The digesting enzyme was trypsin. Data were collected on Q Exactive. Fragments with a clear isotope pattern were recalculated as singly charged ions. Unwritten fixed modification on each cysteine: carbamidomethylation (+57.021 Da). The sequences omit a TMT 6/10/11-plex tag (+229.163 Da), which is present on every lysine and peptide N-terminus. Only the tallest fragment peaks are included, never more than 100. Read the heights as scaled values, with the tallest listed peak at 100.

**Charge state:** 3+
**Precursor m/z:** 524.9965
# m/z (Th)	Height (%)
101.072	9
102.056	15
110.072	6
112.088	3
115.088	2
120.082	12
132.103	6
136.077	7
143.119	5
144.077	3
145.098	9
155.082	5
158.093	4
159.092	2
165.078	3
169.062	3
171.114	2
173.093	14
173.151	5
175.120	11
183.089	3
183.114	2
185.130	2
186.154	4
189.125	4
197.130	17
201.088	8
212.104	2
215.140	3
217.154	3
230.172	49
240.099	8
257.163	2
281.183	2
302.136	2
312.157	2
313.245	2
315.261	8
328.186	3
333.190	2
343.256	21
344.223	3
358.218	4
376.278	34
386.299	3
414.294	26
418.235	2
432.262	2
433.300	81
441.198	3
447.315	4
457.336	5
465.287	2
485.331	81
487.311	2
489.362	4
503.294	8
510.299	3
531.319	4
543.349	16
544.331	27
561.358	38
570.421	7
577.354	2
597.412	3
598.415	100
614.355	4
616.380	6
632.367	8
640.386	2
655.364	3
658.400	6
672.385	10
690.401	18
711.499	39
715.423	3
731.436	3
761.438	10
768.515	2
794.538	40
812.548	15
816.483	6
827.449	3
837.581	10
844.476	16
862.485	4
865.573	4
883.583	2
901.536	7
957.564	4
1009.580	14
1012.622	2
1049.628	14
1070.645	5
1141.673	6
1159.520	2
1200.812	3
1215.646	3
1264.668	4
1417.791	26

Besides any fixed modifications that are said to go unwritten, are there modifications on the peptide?
None.

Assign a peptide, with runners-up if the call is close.
IAAILTAEQGK [99%]

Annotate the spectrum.
376.278,y1
433.300,y2
217.154,y2++
561.358,y3
281.183,y3++
690.401,y4
761.438,y5
862.485,y6
343.256,b1
414.294,b2
485.331,b3
598.415,b4
711.499,b5
812.548,b6
883.583,b7
1012.622,b8
543.349,y3-H2O
544.331,y3-NH3
672.385,y4-H2O
844.476,y6-H2O
957.564,y7-H2O
1070.645,y8-H2O
1141.673,y9-H2O
794.538,b6-H2O
865.573,b7-H2O
315.261,a1
386.299,a2
457.336,a3
570.421,a4
145.098,TA-CO internal
155.082,TA-H2O internal
173.093,TA internal
185.130,AI internal
197.130,LT-H2O internal
201.088,AE internal
215.140,LT internal
302.136,TAE internal
101.072,immonium Q
102.056,immonium E
230.172,tag ion